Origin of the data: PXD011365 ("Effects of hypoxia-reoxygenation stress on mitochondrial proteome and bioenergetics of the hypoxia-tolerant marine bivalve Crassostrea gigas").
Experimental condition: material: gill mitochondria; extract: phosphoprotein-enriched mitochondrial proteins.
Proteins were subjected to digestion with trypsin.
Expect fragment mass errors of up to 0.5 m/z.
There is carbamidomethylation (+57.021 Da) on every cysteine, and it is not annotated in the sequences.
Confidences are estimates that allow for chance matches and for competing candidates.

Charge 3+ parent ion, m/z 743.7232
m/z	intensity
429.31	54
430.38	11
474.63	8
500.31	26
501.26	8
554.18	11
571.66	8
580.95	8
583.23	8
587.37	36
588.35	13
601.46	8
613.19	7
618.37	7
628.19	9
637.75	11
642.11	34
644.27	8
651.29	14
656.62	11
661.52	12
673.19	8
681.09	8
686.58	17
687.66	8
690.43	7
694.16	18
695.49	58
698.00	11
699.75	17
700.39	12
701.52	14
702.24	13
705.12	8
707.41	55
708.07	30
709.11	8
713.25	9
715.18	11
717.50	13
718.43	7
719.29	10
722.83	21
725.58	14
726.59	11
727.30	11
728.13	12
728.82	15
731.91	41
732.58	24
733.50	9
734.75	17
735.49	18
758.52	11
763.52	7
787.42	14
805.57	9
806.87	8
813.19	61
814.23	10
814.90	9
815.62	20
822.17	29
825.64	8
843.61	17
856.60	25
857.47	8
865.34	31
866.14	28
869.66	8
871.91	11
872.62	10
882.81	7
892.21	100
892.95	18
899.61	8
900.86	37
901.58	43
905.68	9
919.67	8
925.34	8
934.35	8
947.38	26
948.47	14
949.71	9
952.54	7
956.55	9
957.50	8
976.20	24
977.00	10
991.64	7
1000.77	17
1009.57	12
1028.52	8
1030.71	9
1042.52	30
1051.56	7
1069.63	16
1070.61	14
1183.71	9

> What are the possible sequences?
AVTESINQLINVCTVSAPGQK (near certain, 99%)

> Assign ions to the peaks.
429.31 y4, 430.38 y4 M+1, 500.31 y5, 501.26 y5 M+1, 580.95 y11^2, 587.37 y6, 588.35 y6 M+1, 601.46 b6, 642.11 b12^2, 686.58 y7, 687.66 y7 M+1, 694.16 y13^2, 763.52 b14-H2O^2, 787.42 y8, 813.19 b15-H2O^2, 814.90 y15^2, 822.17 b15^2, 865.34 b16^2, 892.21 b17-H2O^2, 900.86 b17^2, 947.38 y9, 948.47 y9 M+1, 956.55 b9, 1051.56 b10-H2O, 1069.63 b10, 1070.61 b10 M+1, 1183.71 b11

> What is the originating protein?
Talin-1 (A0A8W8NQ89), residues 1327 to 1347 (not unique: other genes encoding it, 7).